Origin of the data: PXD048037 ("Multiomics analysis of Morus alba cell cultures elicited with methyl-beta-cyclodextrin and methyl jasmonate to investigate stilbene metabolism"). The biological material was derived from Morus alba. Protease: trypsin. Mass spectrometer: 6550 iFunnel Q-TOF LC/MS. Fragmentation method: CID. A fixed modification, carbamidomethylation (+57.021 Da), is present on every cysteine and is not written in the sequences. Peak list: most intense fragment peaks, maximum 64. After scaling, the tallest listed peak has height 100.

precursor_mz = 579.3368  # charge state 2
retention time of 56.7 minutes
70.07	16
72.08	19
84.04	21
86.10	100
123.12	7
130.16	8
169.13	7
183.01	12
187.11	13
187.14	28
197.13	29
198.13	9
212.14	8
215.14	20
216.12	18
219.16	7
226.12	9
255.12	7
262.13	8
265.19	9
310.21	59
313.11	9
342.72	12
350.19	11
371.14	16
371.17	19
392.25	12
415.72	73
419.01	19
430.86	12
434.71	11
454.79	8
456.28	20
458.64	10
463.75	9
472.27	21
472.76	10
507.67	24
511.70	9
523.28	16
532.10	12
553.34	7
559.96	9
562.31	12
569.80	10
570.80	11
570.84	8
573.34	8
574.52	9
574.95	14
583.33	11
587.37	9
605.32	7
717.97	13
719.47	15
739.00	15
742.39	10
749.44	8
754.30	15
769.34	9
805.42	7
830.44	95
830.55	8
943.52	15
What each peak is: y5 605.32 | y7 +PQ 830.44 | y7^2+ 415.72 | y8 +L 943.52 | y8^2+ 472.27 | b2 +LT 215.14 | b5 +LPQ 553.34 | y8-NH3^2+ 463.75 | b2-H2O 197.13 | b3-H2O 310.21 | a2 187.14 | int PQ 226.12 | Imm-P 70.07 | Imm-E-H2O 84.04 | Imm-L/I 86.10
Top hit: LTLPQLTSER
ID confidence: 0.70
Other contenders: none close
Observed mass: 1156.659 Da